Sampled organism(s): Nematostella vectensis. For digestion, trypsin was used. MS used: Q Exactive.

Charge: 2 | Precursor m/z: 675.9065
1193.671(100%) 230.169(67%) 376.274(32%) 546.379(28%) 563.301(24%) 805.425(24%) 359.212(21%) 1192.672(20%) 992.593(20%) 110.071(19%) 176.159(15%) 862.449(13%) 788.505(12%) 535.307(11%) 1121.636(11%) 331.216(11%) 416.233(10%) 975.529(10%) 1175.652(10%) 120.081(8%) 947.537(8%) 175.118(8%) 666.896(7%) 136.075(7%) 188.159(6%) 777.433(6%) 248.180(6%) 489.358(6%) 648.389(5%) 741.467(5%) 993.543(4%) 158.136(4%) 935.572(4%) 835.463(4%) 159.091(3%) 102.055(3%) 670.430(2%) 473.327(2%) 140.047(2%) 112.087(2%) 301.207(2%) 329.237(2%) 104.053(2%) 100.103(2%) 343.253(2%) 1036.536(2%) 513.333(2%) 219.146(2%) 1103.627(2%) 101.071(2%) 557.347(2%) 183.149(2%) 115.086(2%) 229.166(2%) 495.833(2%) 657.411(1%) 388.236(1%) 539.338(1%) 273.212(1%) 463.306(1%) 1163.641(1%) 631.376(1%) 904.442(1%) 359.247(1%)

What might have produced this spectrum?
(+229.16)-EGFLEGLK(+229.16)
Probability correct: 99%

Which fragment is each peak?
| m/z | ion |
|---|---|
| 230.169 | whole tag |
| 376.274 | y1 |
| 546.379 | y3 |
| 563.301 | b3 |
| 805.425 | b5 |
| 359.212 | b1 |
| 992.593 | y7 |
| 862.449 | b6 |
| 788.505 | y5 |
| 535.307 | a3 |
| 331.216 | a1 |
| 416.233 | b2 |
| 975.529 | b7 |
| 120.081 | F immonium |
| 947.537 | a7 |
| 666.896 | precursor-18^2+ |
| 777.433 | a5 |
| 489.358 | y2 |
| 935.572 | y6 |
| 102.055 | E immonium |
| 657.411 | y4-18 |
| 388.236 | a2 |
| 359.247 | y1-17 |